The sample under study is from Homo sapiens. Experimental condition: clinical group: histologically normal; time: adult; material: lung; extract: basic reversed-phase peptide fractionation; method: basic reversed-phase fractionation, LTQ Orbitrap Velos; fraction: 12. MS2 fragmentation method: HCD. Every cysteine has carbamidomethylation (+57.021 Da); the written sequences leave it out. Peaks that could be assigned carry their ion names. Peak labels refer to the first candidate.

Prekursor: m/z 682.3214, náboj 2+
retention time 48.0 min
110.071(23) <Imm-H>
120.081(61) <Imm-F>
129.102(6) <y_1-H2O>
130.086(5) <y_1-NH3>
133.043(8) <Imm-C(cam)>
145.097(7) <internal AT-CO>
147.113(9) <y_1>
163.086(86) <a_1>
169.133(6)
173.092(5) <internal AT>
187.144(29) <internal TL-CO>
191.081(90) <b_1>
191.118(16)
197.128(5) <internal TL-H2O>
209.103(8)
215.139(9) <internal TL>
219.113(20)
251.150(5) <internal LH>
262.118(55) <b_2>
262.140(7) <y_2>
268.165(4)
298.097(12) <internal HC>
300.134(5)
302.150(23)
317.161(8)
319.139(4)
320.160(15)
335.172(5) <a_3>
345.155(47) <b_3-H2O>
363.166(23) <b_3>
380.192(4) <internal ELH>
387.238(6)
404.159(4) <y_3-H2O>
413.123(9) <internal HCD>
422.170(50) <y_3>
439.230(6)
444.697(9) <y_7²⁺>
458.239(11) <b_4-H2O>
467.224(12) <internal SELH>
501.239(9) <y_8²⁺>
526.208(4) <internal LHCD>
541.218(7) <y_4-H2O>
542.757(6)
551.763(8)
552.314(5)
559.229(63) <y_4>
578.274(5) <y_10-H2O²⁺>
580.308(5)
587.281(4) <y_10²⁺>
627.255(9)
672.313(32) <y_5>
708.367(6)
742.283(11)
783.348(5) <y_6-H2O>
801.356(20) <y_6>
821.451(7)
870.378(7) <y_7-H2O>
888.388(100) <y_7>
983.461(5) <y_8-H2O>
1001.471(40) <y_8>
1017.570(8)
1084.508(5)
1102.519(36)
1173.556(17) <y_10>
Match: [+43.0058]-FATLSELHCDK
Estimated confidence: 0.99
Formula: C58H90N16O20S; Calculated mass: 1362.6238 Da; Cleavages seen: 10 of 10; Protein: Hemoglobin subunit beta (HBB, P68871); Location: 86-96; Taxon: Homo sapiens; Measured neutral mass: 1362.628 Da; Stretches of unproven order: none